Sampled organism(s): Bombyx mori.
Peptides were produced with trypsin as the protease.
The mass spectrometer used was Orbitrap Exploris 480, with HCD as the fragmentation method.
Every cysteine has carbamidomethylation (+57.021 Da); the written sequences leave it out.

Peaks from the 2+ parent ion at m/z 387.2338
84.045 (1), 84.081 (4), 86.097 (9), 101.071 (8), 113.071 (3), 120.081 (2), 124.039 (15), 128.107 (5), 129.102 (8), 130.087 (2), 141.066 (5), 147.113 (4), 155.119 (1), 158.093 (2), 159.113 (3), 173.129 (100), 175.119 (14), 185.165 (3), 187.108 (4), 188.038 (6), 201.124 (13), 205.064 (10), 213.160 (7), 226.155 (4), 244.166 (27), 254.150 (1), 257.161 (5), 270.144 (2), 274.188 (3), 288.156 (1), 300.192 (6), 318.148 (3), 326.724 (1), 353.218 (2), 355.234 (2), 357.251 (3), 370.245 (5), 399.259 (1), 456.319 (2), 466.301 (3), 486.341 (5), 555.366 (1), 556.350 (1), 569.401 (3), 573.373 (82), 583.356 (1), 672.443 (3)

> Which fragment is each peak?
y1 +K	147.113
y2 +P	244.166
y3 +I	357.251
y4 +V	456.319
y5 +I	569.401
b2 +GM(ox)	205.064
b3 +I	318.148
y1-H2O	129.102
y1-NH3	130.087
y2-H2O	226.155
b2-CH4SO	141.066
b3-CH4SO	254.150
b4-CH4SO	353.218
b5-CH4SO	466.301
p-CH4SO^2	355.234
Imm-K-NH3	84.081
Imm-L/I	86.097

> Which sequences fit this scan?
#1 GM(ox)IVIPK (confidence 99%)